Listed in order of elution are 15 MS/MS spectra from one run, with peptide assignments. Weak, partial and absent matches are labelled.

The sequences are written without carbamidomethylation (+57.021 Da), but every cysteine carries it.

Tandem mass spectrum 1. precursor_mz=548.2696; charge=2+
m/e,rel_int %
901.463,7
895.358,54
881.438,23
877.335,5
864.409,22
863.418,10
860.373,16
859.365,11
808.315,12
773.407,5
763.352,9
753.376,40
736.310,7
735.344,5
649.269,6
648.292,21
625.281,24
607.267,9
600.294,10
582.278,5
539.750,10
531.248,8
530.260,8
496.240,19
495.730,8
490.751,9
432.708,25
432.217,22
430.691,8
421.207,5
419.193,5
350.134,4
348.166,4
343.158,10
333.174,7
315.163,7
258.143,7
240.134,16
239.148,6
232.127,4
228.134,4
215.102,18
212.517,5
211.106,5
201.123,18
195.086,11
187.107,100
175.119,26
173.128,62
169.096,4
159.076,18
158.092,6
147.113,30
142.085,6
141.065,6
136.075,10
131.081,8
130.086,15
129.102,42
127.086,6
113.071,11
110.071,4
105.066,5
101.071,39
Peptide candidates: {"SVTSGESGPFK": "40%", "GTSTPEYNVK": "10%"}
The fragments do not clearly separate these candidates.
Annotated peaks, taking the likeliest candidate: 187.107 b2, 129.102 y1-H2O, 147.113 y1, 432.217 b5, 648.292 b7, 496.240 y10-NH3 2+, 130.086 y1-NH3, 539.750 prec-NH3 2+, 169.096 b2-H2O

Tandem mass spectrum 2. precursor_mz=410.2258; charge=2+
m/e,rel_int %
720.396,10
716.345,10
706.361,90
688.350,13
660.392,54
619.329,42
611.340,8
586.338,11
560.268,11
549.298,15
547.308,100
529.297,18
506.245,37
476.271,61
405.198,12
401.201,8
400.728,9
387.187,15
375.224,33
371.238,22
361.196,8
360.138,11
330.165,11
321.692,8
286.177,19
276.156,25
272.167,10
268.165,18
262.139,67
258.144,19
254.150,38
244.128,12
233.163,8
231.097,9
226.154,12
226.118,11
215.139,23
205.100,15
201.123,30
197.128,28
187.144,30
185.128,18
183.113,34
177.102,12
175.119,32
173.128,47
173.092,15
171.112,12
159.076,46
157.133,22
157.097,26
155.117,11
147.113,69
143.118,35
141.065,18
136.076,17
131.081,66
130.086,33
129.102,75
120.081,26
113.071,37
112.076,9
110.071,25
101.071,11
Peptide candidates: {"LSLTEEK": "98%"}
Modified residues: none; Intensity explained: 33%; Cleavages seen: 6 of 6; Taxon: Mus musculus; Residues the ladder does not order: none
Annotated peaks: 706.361 y6, 129.102 y1-H2O, 147.113 y1, 173.128 a2, 619.329 y5, 506.245 y4, 183.113 b2-H2O, 130.086 y1-NH3, 201.123 b2, 276.156 y2, 258.144 y2-H2O, 387.187 y3-H2O, 688.350 y6-H2O, 405.198 y3, 360.138 internal TEE

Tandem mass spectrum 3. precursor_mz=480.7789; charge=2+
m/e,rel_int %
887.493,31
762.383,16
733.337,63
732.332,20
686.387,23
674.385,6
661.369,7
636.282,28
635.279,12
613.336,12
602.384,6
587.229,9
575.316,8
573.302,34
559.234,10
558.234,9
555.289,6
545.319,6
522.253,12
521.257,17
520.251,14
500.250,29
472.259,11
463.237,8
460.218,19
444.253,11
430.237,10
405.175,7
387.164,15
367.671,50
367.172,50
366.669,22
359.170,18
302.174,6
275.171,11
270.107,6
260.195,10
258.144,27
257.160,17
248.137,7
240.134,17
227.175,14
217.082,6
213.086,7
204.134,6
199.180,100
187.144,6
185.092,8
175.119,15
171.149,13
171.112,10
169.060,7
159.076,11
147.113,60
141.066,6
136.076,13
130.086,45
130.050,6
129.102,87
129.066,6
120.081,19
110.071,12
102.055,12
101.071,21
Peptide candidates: unknown

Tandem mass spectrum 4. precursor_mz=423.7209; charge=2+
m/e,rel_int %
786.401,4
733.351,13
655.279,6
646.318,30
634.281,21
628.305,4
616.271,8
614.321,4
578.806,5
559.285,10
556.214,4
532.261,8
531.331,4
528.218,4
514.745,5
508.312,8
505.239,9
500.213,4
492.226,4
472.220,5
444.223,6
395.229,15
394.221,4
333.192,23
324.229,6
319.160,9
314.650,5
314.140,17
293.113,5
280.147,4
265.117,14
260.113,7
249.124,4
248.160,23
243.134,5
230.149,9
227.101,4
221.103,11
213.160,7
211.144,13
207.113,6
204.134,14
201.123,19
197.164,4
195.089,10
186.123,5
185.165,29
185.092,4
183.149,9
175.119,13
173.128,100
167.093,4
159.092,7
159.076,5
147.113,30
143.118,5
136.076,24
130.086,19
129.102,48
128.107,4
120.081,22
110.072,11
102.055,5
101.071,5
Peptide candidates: {"SISPEWK": "60%"}
Annotated peaks: 173.128 a2, 129.102 y1-H2O, 646.318 y5, 147.113 y1, 333.192 y2, 201.123 b2, 130.086 y1-NH3, 559.285 y4, 159.092 immonium W, 444.223 y3-H2O, 102.055 immonium E, 628.305 y5-H2O, 500.213 internal SPEW, 280.147 y4 2+

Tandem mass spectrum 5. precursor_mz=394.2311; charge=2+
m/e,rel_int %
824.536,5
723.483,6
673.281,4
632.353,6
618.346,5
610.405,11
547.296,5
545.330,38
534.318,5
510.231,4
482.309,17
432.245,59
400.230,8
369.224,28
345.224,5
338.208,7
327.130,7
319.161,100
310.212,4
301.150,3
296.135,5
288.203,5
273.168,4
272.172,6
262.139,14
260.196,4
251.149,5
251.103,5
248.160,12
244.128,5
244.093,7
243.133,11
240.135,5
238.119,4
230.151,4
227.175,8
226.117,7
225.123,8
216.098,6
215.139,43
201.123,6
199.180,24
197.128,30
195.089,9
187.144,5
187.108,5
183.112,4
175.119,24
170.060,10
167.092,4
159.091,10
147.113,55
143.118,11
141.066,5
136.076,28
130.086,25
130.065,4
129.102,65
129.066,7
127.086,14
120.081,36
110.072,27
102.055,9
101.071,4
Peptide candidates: {"ELLIGDK": "90%"}
Modified residues: none; Intensity explained: 52%; Cleavages seen: 5 of 6; Taxon: Mus musculus; Residues the ladder does not order: E1-L2
Annotated peaks: 319.161 y3, 129.102 y1-H2O, 432.245 y4, 147.113 y1, 215.139 a2, 545.330 y5, 130.086 y1-NH3, 199.180 internal LL-CO, 262.139 y2, 243.133 b2, 102.055 a1, 225.123 b2-H2O, 227.175 internal LL, 338.208 b3-H2O, 244.128 y2-H2O, 273.168 y5 2+, 301.150 y3-H2O

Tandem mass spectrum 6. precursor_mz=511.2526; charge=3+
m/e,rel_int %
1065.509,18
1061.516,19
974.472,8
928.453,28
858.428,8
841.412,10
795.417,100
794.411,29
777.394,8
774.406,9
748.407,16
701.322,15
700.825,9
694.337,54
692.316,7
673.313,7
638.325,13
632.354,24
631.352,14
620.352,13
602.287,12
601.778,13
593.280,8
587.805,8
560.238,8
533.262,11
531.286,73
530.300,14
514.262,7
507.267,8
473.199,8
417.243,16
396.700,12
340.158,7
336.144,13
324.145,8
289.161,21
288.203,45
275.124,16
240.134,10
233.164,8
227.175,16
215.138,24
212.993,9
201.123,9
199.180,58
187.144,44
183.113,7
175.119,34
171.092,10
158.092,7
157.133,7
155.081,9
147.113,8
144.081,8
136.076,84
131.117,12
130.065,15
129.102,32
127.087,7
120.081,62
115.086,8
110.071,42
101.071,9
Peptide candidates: unidentified

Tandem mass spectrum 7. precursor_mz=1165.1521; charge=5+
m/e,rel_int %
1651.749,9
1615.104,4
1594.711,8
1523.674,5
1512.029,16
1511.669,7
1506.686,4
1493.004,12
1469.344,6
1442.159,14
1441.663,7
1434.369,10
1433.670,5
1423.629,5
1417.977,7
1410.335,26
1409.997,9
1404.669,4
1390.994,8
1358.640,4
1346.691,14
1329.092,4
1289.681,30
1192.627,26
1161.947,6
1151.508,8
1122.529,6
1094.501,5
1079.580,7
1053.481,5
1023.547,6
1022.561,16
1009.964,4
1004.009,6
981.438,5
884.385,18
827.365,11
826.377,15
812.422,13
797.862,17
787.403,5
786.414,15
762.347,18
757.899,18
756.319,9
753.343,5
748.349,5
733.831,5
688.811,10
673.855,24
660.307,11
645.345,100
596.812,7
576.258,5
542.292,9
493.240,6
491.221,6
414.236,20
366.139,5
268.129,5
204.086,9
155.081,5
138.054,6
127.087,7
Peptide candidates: not identified

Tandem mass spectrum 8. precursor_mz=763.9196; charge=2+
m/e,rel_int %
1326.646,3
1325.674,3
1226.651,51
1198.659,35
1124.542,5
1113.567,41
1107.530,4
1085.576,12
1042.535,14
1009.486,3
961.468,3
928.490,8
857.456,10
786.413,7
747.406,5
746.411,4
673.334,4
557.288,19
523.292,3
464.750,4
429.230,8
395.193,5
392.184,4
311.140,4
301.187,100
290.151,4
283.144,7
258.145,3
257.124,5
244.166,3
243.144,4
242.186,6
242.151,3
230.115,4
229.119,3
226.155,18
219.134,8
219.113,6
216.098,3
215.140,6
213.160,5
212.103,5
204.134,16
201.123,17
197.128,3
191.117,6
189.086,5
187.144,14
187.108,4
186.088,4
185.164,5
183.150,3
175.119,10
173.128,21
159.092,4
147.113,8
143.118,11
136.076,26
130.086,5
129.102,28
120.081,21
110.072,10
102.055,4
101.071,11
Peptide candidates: not identified

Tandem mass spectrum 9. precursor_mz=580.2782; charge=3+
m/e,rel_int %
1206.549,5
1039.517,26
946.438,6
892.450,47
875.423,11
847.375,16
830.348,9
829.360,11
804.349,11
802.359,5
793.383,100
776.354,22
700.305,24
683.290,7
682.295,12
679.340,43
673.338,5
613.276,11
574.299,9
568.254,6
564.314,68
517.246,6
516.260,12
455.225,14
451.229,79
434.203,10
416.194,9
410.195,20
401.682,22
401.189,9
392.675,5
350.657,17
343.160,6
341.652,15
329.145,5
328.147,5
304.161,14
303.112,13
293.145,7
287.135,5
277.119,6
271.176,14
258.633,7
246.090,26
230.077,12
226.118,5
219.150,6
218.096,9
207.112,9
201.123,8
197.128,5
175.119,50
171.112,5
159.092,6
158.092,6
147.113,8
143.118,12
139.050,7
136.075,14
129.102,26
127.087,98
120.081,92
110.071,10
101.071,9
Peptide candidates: unidentified

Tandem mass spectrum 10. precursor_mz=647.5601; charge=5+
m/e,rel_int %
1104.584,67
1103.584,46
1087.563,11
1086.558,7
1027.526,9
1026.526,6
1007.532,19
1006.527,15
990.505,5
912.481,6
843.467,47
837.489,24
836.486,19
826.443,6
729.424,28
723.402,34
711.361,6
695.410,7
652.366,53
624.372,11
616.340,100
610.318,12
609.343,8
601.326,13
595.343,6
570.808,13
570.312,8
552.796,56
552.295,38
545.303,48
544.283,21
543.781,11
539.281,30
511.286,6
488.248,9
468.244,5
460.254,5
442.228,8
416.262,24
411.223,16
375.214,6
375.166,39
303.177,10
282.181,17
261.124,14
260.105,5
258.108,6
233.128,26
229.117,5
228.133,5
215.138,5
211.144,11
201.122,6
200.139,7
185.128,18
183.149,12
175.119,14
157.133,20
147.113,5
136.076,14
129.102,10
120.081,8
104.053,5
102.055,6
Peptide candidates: not identified
A peptide near this m/z would explain some peaks: IAPLAEGALPYNLAELQR, charge 3, m/z 647.03; its peaks: 175.119 y1, 185.128 b2, 282.181 b3, 303.177 y2, 416.262 y3, 545.303 y4, 595.343 b6, 616.340 y5, 652.366 b7, 723.402 b8, 729.424 y6, 836.486 b9, 843.467 y7, 1006.527 y8, 1103.584 y9

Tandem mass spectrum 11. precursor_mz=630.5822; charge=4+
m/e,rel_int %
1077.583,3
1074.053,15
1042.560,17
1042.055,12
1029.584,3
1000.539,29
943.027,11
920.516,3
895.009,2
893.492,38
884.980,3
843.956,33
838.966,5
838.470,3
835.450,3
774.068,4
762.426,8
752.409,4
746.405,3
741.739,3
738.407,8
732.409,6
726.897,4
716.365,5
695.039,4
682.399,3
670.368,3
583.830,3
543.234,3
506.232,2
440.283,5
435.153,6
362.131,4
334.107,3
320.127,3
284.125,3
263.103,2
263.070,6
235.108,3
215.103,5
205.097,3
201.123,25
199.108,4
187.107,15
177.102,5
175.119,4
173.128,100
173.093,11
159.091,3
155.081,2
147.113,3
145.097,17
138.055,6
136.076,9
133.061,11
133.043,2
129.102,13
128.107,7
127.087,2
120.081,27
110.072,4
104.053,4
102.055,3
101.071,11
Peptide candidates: no confident match

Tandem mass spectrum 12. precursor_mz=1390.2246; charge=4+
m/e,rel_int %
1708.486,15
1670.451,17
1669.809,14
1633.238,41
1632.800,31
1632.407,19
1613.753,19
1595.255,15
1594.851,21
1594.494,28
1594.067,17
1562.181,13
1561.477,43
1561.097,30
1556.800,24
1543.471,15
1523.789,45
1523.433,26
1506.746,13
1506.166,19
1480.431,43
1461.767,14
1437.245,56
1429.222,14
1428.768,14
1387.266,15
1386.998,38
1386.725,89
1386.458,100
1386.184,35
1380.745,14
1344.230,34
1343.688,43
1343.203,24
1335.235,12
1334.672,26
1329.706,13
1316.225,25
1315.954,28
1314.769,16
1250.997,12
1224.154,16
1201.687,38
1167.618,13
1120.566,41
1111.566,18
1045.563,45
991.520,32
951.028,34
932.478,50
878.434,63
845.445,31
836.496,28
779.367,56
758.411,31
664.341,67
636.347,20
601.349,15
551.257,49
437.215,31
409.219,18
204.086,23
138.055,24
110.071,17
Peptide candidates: no reliable match

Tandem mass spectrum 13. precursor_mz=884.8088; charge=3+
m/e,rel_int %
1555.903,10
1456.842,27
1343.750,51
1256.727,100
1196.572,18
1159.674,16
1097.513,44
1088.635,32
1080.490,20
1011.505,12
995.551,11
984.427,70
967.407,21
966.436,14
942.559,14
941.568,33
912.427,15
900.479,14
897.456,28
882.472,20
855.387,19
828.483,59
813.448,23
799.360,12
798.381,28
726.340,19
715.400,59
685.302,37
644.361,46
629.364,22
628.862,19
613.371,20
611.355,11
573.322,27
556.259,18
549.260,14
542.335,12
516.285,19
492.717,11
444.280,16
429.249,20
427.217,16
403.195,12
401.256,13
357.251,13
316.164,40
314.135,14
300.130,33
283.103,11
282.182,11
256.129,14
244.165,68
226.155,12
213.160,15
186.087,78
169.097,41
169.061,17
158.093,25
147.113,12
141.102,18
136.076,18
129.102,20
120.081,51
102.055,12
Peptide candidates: no reliable match

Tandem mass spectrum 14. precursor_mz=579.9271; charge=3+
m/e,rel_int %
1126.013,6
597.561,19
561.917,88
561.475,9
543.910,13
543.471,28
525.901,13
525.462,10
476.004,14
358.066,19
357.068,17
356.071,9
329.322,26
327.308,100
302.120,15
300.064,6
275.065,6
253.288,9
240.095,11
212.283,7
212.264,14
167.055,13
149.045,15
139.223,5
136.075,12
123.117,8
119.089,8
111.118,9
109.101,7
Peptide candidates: no confident match

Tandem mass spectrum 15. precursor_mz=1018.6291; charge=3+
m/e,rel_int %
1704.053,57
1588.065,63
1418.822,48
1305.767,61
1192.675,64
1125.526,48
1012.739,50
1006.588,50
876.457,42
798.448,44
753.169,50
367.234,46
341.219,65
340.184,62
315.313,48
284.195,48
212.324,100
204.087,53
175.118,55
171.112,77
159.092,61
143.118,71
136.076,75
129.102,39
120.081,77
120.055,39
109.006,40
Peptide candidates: unassigned

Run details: Sample source (organism): Mus musculus. Conditions of this sample: genotype: wild type; material: bladder; extract: integral membrane fraction (carbonate-extracted); time: adult. The digestion used trypsin.